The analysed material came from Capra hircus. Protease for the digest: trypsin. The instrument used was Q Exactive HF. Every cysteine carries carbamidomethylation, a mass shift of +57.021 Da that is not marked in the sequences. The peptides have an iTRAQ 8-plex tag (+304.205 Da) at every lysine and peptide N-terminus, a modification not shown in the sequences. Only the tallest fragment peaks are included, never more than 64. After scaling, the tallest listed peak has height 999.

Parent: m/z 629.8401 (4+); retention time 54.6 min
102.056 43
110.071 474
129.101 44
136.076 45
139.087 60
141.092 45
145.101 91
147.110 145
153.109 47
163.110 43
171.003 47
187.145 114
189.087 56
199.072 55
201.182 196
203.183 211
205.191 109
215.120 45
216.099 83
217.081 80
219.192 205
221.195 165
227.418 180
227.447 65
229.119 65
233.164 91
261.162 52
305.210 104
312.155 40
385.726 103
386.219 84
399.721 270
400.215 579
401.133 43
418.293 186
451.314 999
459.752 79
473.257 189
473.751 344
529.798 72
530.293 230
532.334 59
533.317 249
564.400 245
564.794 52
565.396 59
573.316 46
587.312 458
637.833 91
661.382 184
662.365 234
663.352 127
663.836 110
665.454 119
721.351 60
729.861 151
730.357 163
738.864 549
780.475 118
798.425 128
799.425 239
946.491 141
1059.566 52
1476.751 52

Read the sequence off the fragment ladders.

Taking the precursor at m/z 629.8401 with its charge of 4+, we get a neutral mass of 2515.331 Da.

Starting from water plus a proton (19.018), the y series reads from the C-terminus:
y1 451.314: +432.296 = K(+304.21)
y2 564.400: +113.086 = L/I
y3 665.454: +101.054 = T
y4 780.475: +115.021 = D
Intact peptide (MH+) less the final y ion: 1735.86 = a gap of unknown composition

From a start of one proton (1.007), the b ions read from the N-terminal end:
b1 418.293: +417.286 = L/I with the terminal +304.21
b2 533.317: +115.024 = a mass that would fit D
b3 662.365: +129.048 = E
b4 799.425: +137.060 = H
b5 946.491: +147.066 = F
b6 1059.566: +113.075 = L/I

Across the two ladders, b 1059.566 to the complement of y 780.475: 677.30 = a gap of unknown composition

Result: L(115.024 Da)EHFL(677.30 Da)DTLK, incomplete where a mass is shown. Each L may be isoleucine.

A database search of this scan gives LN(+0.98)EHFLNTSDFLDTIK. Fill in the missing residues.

115.024 Da is N(+0.98), whose residues add up to 115.027.
677.30 Da is NTSDFL, whose residues add up to 677.302.
Whole peptide: calculated 2515.342 Da, measured 2515.331.

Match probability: 95%
Assignments:
- 102.056: imm E
- 110.071: imm H
- 189.087: internal TS
- 199.072: internal DT-H2O
- 216.099: internal NT
- 217.081: internal DT
- 229.119: internal LD
- 305.210: whole tag
- 400.215: b4^2
- 418.293: b1
- 451.314: y1
- 473.751: b5^2
- 530.293: b6^2
- 533.317: b2
- 564.400: y2
- 587.312: b7^2
- 637.833: b8^2
- 662.365: b3
- 665.454: y3
- 729.861: b10-H2O^2
- 730.357: b10-NH3^2
- 738.864: b10^2
- 780.475: y4
- 799.425: b4
- 946.491: b5
- 1059.566: b6
- 1476.751: b10